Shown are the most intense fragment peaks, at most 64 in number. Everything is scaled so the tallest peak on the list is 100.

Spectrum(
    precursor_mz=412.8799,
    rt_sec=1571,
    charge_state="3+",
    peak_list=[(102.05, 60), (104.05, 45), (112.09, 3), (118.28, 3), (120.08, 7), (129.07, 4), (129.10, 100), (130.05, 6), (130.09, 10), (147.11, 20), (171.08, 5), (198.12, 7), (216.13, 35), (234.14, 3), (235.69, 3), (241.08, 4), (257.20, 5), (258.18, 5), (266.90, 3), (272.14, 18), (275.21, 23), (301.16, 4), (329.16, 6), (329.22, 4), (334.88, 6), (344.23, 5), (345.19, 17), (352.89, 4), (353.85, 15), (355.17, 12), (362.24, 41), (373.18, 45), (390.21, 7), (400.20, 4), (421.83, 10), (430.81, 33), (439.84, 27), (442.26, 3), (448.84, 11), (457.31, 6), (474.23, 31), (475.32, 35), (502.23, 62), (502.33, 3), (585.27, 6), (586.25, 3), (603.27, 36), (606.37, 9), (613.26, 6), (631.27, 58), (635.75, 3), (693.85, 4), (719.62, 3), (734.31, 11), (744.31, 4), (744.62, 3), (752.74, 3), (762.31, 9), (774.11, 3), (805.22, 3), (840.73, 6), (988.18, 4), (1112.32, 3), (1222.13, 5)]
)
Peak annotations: y1 +K at 147.11; y2 +K at 275.21; y3 +S at 362.24; y4 +L at 475.32; y5 +M at 606.37; b2 +RD at 272.14; b3 +T at 373.18; b4 +E at 502.23; b5 +E at 631.27; b6 +M at 762.31; y1-H2O at 129.10; y1-NH3 at 130.09; y2-H2O at 257.20; y2-NH3 at 258.18; y3-H2O at 344.23; y4-H2O at 457.31; b3-H2O at 355.17; b5-H2O at 613.26; b6-H2O at 744.31; a3 at 345.19; a4 at 474.23; a5 at 603.27; a6 at 734.31; internal SK-H2O at 198.12; internal SK at 216.13; internal LSK at 329.22; immonium E at 102.05; immonium M at 104.05; immonium R-NH3 at 112.09
Peptide call: RDTEEMLSKK - secure
Modifications: none
Formula: C50H89N15O19S
Monoisotopic mass: 1235.6180 Da
Error: -0.1 ppm
Explained intensity: 77%
Cleavages seen: 8 of 9
Observed mass: 1235.618 Da

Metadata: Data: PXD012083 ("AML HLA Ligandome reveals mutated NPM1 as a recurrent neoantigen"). Sample origin: Homo sapiens. The sample: material: peripheral blood mononuclear cells; clinical group: acute myeloid leukemia; extract: HLA-bound peptides (immunoprecipitation). Protease digestion: not performed. Fragmentation = HCD.